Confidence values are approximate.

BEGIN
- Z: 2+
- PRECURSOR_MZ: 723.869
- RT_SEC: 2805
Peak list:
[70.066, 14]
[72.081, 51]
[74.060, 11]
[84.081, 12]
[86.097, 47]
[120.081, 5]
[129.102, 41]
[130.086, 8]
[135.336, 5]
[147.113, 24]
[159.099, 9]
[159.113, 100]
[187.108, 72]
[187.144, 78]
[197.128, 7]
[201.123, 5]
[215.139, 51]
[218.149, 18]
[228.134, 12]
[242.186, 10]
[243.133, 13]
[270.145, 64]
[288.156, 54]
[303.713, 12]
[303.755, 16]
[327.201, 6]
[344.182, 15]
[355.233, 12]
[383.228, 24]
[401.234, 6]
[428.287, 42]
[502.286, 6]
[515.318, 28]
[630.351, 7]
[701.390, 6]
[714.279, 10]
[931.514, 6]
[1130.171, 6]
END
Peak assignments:
70.066,Imm-P
72.081,Imm-V
74.060,Imm-T
84.081,Imm-K-17
86.097,Imm-L/I
129.102,y1-18
130.086,y1-17
147.113,y1
159.113,a2
187.108,b2
187.144,internal TL-28
197.128,internal TL-18
201.123,y2-17
215.139,internal TL
218.149,y2
243.133,internal LE
270.145,b3-18
288.156,b3
344.182,internal TLE
383.228,b4-18
428.287,y4
515.318,y5
630.351,y6
First choice: SVTLETDADSPIAK - confident, 99%
Elemental formula: C61H103N15O25
Theoretical neutral mass: 1445.7250 Da
Explained intensity: 86%
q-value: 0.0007
Order not fixed by the main ion series: S1-V2, L4-A8, P11-I12

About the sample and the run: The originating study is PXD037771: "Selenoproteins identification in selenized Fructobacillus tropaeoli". Sample origin: Fructobacillus tropaeoli. Cell-free extract separated by SEC (Superdex 200) with ICP-MS detection of Se; main peak collected, reduced (DTT), alkylated (iodoacetamide), trypsin digested on filter; nanoLC C18 90 min gradient, Q Exactive HF MS/MS. Proteins were proteolysed with trypsin. Instrument: Q Exactive HF, HCD.